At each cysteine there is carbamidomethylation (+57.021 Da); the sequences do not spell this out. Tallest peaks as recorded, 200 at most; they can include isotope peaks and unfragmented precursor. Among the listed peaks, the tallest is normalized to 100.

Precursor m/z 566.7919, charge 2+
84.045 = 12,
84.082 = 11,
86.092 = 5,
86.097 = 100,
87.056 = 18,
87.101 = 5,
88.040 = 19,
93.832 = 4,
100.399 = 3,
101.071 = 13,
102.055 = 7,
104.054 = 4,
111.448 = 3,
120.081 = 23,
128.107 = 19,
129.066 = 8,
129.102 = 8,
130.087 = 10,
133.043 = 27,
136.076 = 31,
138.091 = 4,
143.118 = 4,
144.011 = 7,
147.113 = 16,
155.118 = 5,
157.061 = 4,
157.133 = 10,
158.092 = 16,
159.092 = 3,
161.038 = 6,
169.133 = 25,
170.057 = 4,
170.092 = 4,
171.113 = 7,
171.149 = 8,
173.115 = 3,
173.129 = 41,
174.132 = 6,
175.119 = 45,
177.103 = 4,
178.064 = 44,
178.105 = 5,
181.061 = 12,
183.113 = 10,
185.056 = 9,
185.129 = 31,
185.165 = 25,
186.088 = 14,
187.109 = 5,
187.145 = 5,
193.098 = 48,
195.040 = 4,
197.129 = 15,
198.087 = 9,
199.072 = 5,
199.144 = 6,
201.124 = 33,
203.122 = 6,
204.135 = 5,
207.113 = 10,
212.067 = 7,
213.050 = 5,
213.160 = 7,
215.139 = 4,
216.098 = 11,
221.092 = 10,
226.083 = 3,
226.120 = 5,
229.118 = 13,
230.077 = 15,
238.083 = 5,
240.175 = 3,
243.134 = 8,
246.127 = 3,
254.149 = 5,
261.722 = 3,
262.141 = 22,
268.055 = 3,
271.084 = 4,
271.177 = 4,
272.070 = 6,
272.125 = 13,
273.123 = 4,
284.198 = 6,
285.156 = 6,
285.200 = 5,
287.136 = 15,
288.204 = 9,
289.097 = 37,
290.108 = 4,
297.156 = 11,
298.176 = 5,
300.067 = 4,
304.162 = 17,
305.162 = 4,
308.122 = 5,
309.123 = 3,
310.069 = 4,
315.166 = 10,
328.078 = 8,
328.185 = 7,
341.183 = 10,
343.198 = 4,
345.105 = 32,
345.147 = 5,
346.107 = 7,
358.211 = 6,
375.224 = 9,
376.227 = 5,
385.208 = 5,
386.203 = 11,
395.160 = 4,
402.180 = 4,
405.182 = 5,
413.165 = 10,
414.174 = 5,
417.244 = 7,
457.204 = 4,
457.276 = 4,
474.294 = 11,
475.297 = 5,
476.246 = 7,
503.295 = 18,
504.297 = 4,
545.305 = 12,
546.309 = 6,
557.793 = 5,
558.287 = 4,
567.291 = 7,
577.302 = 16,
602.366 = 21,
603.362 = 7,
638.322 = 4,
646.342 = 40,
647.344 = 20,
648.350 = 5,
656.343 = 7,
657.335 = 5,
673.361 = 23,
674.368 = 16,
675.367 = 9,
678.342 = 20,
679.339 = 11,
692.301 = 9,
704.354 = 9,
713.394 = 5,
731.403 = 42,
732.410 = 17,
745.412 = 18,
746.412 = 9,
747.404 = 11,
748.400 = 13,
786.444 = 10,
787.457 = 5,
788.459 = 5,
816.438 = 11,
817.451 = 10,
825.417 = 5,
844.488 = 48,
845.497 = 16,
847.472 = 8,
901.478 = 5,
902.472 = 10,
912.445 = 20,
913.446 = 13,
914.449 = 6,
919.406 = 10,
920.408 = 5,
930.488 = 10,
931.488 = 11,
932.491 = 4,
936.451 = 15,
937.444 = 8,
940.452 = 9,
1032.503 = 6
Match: CQIEVSQIR
Assignment confidence: 0.99
Calculated monoisotopic mass: 1131.5706 Da | Precursor error: -1.2 ppm | Explained intensity: 24% | Backbone bonds with an ion: 6 of 8 | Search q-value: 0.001 | Observed mass: 1131.569 Da | Residues whose order the peaks leave open: C1-Q2, S6-Q7
Ions assigned:
175.119,y1
288.204,y2
503.295,y4
602.366,y5
731.403,y6
844.488,y7
289.097,b2
402.180,b3
158.092,y1-17
271.177,y2-17
713.394,y6-18
271.084,b2-18
272.070,b2-17
940.452,b8-18
133.043,a1
557.793,precursor-18^2+
558.287,precursor-17^2+
84.045,imm. E-18
86.097,imm. L/I
101.071,imm. Q
102.055,imm. E
87.101,imm. L/I isotope
504.297,y4 isotope
732.410,y6 isotope
845.497,y7 isotope
Probable co-eluting peptide: VTNAVGDVIDK/2 at m/z 565.81, with y1 147.113, b2 201.124, y2 262.141, b3 315.166, y3 375.224, b4 386.203, y4 474.294, y6 646.342, y7 745.412, y9 930.488

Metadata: The proteins underwent trypsin digestion. Fragmentation: HCD.